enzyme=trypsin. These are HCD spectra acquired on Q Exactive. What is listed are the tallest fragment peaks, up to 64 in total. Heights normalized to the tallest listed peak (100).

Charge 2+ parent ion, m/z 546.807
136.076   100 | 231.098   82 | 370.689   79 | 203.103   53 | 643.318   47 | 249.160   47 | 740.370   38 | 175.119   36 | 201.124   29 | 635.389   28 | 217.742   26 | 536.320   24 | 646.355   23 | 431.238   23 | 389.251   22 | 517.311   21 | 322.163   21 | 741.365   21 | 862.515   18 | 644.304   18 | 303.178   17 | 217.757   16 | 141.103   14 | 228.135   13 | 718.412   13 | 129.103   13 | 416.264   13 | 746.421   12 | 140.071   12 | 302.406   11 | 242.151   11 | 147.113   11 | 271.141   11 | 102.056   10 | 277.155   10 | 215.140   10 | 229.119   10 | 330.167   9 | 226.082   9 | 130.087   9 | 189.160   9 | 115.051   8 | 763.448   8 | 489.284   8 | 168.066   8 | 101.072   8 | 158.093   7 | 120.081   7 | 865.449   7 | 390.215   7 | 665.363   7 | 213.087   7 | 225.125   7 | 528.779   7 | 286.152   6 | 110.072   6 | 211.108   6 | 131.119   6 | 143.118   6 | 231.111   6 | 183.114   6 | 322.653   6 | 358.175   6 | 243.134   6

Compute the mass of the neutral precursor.
1091.599 Da, which is the difference m/z − 1.00728 multiplied by 2.

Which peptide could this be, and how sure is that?
#1 TEVQVFK[+114.0429]K, 99%

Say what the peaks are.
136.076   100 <unknown> | 231.098   82 <b2> | 370.689   79 <unknown> | 203.103   53 <a2> | 643.318   47 <unknown> | 249.160   47 <unknown> | 740.370   38 <unknown> | 175.119   36 <unknown> | 201.124   29 <unknown> | 635.389   28 <y4> | 217.742   26 <unknown> | 536.320   24 <y3> | 646.355   23 <unknown> | 431.238   23 <unknown> | 389.251   22 <y2> | 517.311   21 <unknown> | 322.163   21 <unknown> | 741.365   21 <unknown> | 862.515   18 <y6> | 644.304   18 <unknown> | 303.178   17 <unknown> | 217.757   16 <unknown> | 141.103   14 <unknown> | 228.135   13 <unknown> | 718.412   13 <unknown> | 129.103   13 <y1-H2O> | 416.264   13 <unknown> | 746.421   12 <y5-NH3> | 140.071   12 <unknown> | 302.406   11 <unknown> | 242.151   11 <unknown> | 147.113   11 <y1> | 271.141   11 <unknown> | 102.056   10 <immonium E> | 277.155   10 <unknown> | 215.140   10 <unknown> | 229.119   10 <unknown> | 330.167   9 <b3> | 226.082   9 <unknown> | 130.087   9 <y1-NH3> | 189.160   9 <unknown> | 115.051   8 <unknown> | 763.448   8 <y5> | 489.284   8 <int VFK[+114.0429]> | 168.066   8 <unknown> | 101.072   8 <immonium Q> | 158.093   7 <unknown> | 120.081   7 <immonium F> | 865.449   7 <unknown> | 390.215   7 <unknown> | 665.363   7 <unknown> | 213.087   7 <b2-H2O> | 225.125   7 <unknown> | 528.779   7 <unknown> | 286.152   6 <unknown> | 110.072   6 <unknown> | 211.108   6 <unknown> | 131.119   6 <unknown> | 143.118   6 <unknown> | 231.111   6 <unknown> | 183.114   6 <unknown> | 322.653   6 <unknown> | 358.175   6 <unknown> | 243.134   6 <unknown>

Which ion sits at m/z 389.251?
The peak at m/z 389.251 comes from y2, that is, the last 2 residues (KK), charge 1+.

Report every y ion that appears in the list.
y1, y2, y3, y4, y5 and y6.